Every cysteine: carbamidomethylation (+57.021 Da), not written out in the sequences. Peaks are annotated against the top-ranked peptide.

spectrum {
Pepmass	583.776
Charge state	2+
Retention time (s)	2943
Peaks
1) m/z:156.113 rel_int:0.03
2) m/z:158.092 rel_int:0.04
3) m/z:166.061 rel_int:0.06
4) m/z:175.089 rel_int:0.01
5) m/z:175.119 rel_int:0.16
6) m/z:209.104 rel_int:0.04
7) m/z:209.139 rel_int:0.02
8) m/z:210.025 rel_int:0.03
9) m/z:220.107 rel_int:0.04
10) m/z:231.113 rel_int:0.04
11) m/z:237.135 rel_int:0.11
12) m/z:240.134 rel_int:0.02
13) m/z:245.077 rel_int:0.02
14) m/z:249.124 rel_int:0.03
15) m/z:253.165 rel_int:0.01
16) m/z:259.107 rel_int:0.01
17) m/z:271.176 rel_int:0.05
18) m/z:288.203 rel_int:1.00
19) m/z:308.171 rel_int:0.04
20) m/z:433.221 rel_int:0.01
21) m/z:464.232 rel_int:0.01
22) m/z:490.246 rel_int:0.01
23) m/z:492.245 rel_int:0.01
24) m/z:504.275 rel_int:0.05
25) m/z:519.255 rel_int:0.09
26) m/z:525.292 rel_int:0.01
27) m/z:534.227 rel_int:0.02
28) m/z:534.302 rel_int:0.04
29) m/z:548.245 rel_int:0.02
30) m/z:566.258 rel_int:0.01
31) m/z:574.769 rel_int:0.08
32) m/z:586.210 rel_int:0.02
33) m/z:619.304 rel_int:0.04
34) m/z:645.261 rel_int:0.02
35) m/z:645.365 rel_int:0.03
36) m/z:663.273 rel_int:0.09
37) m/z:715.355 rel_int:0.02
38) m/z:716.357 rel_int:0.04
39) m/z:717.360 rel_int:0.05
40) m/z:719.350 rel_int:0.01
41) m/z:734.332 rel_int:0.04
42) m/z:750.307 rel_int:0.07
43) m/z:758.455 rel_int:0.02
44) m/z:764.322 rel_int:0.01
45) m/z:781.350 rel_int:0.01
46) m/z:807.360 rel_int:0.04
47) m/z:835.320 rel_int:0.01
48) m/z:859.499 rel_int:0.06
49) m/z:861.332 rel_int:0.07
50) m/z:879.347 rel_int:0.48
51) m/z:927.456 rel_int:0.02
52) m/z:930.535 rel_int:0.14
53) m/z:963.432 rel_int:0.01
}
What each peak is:
m/z 175.119: y1
m/z 288.203: y2
m/z 504.275: y4
m/z 619.304: y5
m/z 734.332: y6
m/z 519.255: y8^2
m/z 433.221: b3
m/z 548.245: b4
m/z 663.273: b5
m/z 764.322: b6
m/z 879.347: b7
m/z 158.092: y1-17
m/z 271.176: y2-17
m/z 259.107: b2-18
m/z 645.261: b5-18
m/z 861.332: b7-18
m/z 249.124: a2
m/z 574.769: precursor-18^2
m/z 534.227: internal FRDD
Leading candidate: EFRDDTDLR - very strong
Modified residues: none | Elemental formula: C48H75N15O19 | Theoretical neutral mass: 1165.5364 Da | Intensity explained: 67% | Bonds covered: 7 of 8 | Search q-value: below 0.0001 | Source protein: Carnitinyl-CoA dehydratase (caiD-2, Q5LKU4) | Protein's organism: Ruegeria pomeroyi | Precursor neutral mass: 1165.537 Da | Residues whose order the peaks leave open: F2-R3
Probably mixed in: VHATIAQVTAR [z=2] - b2 237.135, b3 308.171, y6 645.365, y7 758.455, y8 859.499, y9 930.535

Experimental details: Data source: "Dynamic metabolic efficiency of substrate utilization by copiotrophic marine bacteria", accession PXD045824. Species in the dataset: Alteromonas macleodii and Ruegeria pomeroyi DSS-3. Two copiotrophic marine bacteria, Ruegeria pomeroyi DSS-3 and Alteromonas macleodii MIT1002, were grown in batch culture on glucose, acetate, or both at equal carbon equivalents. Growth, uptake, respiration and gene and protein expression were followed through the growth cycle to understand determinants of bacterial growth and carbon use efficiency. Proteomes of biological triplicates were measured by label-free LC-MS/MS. The sample: strain: DSS-3; material: cells; medium: acetate. The protease here was trypsin. Instrument = Orbitrap Fusion.